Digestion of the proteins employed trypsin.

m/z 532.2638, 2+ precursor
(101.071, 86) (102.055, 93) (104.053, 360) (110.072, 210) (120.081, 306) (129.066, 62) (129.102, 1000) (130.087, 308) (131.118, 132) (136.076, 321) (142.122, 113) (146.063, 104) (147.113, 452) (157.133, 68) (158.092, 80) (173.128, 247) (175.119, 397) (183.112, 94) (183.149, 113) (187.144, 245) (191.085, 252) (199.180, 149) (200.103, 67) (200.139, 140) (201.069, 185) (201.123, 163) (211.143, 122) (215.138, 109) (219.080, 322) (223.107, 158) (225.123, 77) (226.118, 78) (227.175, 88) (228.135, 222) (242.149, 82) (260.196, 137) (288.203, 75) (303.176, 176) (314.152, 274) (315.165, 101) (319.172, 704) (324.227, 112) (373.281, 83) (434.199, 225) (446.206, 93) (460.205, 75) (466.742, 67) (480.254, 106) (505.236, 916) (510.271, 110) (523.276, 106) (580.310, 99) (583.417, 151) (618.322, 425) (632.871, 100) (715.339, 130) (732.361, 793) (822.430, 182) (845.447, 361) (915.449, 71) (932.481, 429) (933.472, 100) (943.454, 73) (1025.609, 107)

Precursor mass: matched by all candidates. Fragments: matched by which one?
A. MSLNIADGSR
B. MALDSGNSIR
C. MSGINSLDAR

A = MSLNIADGSR.

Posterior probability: 99%
What each peak is:
104.05: imm M
158.09: y1-NH3
173.13: internal SL-CO
175.12: y1
183.11: internal SL-H2O
191.09: a2
200.14: internal LN-CO
201.07: b2-H2O
201.12: internal SL
219.08: b2
228.14: internal LN
314.15: b3-H2O
315.17: internal SLN
319.17: y3
434.20: y4
446.21: b4
466.74: y9 2+
505.24: y5
618.32: y6
715.34: y7-NH3
732.36: y7
845.45: y8
915.45: y9-NH3
932.48: y9